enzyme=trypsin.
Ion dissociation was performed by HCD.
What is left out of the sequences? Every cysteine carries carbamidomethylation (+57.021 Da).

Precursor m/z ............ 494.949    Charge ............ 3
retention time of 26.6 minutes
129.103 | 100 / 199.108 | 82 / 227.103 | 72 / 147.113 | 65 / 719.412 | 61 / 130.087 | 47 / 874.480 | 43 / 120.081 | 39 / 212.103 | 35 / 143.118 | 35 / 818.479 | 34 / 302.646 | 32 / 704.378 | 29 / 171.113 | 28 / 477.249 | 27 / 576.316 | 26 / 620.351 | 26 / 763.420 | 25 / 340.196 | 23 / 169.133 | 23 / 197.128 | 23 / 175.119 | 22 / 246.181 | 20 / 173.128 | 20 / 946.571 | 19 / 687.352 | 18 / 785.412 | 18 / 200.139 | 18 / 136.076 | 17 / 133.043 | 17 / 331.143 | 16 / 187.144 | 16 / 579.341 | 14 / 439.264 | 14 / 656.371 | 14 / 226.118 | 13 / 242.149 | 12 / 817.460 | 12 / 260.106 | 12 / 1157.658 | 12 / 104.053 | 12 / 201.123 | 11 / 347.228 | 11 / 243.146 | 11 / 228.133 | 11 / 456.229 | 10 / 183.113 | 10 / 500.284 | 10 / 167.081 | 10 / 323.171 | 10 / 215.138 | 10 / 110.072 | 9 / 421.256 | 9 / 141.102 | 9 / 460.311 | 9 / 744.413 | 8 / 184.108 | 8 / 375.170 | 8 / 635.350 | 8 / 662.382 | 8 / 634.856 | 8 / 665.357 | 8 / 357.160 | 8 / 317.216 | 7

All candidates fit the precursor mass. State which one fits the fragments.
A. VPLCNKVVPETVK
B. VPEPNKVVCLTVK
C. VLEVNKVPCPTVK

Option B. b and y ions that find a matching peak: 4 for A, 12 for B and 3 for C.

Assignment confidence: 0.99
Identified fragments: 147.11 -> y1; 246.18 -> y2; 347.23 -> y3; 460.31 -> y4; 620.35 -> y5; 719.41 -> y6; 818.48 -> y7; 946.57 -> y8; 1157.66 -> y10; 579.34 -> y10²⁺; 197.13 -> b2; 665.36 -> b6; 129.10 -> y1-H2O; 130.09 -> y1-NH3; 634.86 -> y11-H2O²⁺; 635.35 -> y11-NH3²⁺; 169.13 -> a2; 340.20 -> int. PNK; 357.16 -> int. CLT-H2O; 375.17 -> int. CLT; 439.26 -> int. PNKV; 133.04 -> imm C(cam)
Apparently also in the isolation window: LGLQVCAVK, charge 2, m/z 494.29; its peaks: 171.11 -> b2; 317.22 -> y3; 477.25 -> y4; 576.32 -> y5; 704.38 -> y6; 817.46 -> y7; 874.48 -> y8